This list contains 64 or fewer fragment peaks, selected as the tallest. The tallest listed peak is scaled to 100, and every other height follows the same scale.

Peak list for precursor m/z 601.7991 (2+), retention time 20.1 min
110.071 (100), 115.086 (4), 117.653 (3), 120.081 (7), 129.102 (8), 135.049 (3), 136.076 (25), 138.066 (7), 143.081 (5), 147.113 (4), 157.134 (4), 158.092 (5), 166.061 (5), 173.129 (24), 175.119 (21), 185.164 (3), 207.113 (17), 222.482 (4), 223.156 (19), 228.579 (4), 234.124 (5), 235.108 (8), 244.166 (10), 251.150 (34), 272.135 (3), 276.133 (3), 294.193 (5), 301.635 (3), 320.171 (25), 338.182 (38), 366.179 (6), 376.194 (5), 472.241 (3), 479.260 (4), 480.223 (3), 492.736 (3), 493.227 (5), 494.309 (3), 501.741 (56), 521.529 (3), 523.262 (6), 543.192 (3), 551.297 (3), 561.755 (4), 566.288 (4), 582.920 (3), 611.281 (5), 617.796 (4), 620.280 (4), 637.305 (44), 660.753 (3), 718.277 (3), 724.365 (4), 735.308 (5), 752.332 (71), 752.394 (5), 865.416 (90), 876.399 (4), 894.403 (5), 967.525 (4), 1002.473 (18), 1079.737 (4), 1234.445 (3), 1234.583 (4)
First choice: SLHLDNFSNR
Assignment confidence: 0.99
Formula: C51H79N17O17
Calculated mass: 1201.5840 Da
Bond coverage: 7 of 9
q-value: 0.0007
Neutral mass: 1201.584 Da
Stretches of unproven order: S1-L2, S8-N9
Marked peaks: [(175.119, "y1"), (376.194, "y3"), (523.262, "y4"), (637.305, "y5"), (752.332, "y6"), (865.416, "y7"), (1002.473, "y8"), (501.741, "y8^2"), (338.182, "b3"), (566.288, "b5"), (158.092, "y1-NH3"), (272.135, "y2-NH3"), (620.280, "y5-NH3"), (735.308, "y6-NH3"), (492.736, "y8-H2O^2"), (493.227, "y8-NH3^2"), (320.171, "b3-H2O"), (173.129, "a2"), (207.113, "FS-CO internal"), (223.156, "LH-CO internal"), (235.108, "FS internal"), (251.150, "LH internal"), (366.179, "HLD internal"), (479.260, "LHLD internal"), (480.223, "HLDN internal"), (110.071, "imm. H"), (120.081, "imm. F")]

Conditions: The proteins underwent trypsin digestion. The mass spectrometer used for acquisition was Q Exactive.